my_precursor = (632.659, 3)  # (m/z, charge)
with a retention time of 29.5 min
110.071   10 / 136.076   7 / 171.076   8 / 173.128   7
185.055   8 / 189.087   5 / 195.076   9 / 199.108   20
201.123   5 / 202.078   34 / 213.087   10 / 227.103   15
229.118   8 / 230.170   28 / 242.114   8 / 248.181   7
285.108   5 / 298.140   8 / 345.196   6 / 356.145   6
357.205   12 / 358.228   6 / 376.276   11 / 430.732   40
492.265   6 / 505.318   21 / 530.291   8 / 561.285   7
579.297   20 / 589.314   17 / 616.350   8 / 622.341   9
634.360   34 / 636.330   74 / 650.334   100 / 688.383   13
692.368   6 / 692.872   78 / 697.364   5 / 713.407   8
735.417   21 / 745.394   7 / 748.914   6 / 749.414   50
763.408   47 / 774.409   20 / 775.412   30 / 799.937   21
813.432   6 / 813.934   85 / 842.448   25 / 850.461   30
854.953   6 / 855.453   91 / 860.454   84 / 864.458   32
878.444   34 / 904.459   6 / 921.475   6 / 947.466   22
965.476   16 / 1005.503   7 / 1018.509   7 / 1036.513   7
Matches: {"[TMT6plex]-DFSAIDSAPEEK[TMT6plex]E": "99%"}
Modifications: a TMT 6/10/11-plex tag on the N-terminus and a TMT 6/10/11-plex tag on K12
Molecular formula: C77[13C]8H132N16[15N]2O30
Calculated mass: 1894.9566 Da
Bond coverage: 9 of 12
Assigned peaks: intact tag 230.170, APE internal 298.140, b1 345.196, PEE internal 356.145, y5++ 430.732, b2 492.265, y2 505.318, b3-H2O 561.285, b3 579.297, y3-H2O 616.350, a4 622.341, y3 634.360, b4 650.334, PEEK[TMT6plex] internal 713.407, y4-H2O 745.394, y5-H2O 842.448, y5 860.454, b6 878.444, b7-H2O 947.466, b7 965.476, b8 1036.513

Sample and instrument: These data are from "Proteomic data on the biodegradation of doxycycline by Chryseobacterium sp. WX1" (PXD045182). Sample: Chryseobacterium sp. P567. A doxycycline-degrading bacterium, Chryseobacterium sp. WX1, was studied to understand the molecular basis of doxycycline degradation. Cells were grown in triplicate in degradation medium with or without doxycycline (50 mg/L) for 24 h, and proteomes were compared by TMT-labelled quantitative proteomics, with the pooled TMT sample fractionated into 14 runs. Sample conditions: strain: WX1; material: cells; time: 24 h; medium: doxycycline degradation medium. Protease for the digest: trypsin. Spectra were recorded on Orbitrap Exploris 480 using HCD fragmentation.